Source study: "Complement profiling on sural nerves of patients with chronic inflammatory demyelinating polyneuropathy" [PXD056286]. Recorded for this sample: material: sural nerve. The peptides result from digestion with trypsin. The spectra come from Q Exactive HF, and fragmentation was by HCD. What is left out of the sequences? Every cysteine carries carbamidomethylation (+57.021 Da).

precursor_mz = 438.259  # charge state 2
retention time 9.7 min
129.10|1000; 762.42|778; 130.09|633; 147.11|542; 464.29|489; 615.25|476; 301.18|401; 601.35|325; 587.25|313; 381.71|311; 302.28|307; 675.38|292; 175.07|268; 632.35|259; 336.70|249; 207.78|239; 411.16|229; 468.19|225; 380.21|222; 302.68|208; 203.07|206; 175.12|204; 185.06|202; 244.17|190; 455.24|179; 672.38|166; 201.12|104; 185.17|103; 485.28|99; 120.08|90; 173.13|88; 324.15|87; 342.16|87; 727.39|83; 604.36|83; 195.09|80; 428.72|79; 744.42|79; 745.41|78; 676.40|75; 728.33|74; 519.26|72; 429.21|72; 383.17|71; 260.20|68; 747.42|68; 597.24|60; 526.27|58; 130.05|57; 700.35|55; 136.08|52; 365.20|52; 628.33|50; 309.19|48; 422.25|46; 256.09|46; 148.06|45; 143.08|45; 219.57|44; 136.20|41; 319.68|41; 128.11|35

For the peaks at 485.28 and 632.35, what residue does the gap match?
The residue mass of phenylalanine (F) is 147.07, which matches the gap of 147.07.

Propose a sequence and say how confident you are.
LSQRFPK [95%]

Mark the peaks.
| m/z | ion |
|---|---|
| 129.10 | y1-H2O |
| 762.42 | y6 |
| 130.09 | y1-NH3 |
| 147.11 | y1 |
| 381.71 | y6++ |
| 675.38 | y5 |
| 632.35 | b5 |
| 244.17 | y2 |
| 201.12 | b2 |
| 485.28 | b4 |
| 120.08 | imm(F) |
| 173.13 | a2 |
| 604.36 | a5 |
| 744.42 | y6-H2O |
| 745.41 | y6-NH3 |
| 519.26 | internal SQRF |
| 365.20 | b6++ |

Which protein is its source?
Albumin (ALB, P02768), residues 243 to 249.